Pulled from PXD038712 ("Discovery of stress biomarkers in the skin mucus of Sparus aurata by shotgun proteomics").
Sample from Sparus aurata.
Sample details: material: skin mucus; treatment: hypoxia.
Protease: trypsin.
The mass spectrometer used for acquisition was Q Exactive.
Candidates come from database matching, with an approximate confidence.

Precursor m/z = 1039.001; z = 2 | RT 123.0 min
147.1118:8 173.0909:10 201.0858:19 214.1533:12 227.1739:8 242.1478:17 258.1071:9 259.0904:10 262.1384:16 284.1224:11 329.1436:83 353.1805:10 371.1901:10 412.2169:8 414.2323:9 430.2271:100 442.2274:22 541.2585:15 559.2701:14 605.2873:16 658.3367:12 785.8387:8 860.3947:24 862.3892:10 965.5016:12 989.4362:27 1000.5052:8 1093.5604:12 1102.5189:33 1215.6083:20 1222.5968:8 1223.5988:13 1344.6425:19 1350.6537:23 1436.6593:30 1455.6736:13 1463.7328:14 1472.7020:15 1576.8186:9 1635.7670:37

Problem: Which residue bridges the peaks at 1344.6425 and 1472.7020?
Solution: The distance between the peaks is 128.0595, which fits the residue mass of glutamine (Q), 128.0586.

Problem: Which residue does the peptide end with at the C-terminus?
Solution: Lysine [K].

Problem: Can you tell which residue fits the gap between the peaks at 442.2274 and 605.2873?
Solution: The peaks are 163.0599 apart, matching tyrosine (Y) with residue mass 163.0633.

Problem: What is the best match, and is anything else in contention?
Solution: AEQIYQELLESDLDPADK
Reliability: 0.99

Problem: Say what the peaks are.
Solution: 147.1118 is y1, 262.1384 is y2, 430.2271 is y4, 658.3367 is y6, 860.3947 is y8, 989.4362 is y9, 1102.5189 is y10, 1215.6083 is y11, 1344.6425 is y12, 1472.7020 is y13, 1635.7670 is y14, 201.0858 is b2, 329.1436 is b3, 442.2274 is b4, 605.2873 is b5, 862.3892 is b7, 412.2169 is y4-H2O, 1455.6736 is y13-NH3, 173.0909 is a2, 414.2323 is a4, 214.1533 is int QI-CO, 227.1739 is int LL, 242.1478 is int QI, 258.1071 is int EQ, 284.1224 is int DPA, 353.1805 is int EQI-H2O, 371.1901 is int EQI
Another precursor seems to contribute: EELQLLQEQGSYVGEVVR, charge 2, m/z 1038.54; its peaks: 259.0904 is b2, 965.5016 is y9, 1093.5604 is y10, 1222.5968 is y11, 1350.6537 is y12, 1463.7328 is y13, 1576.8186 is y14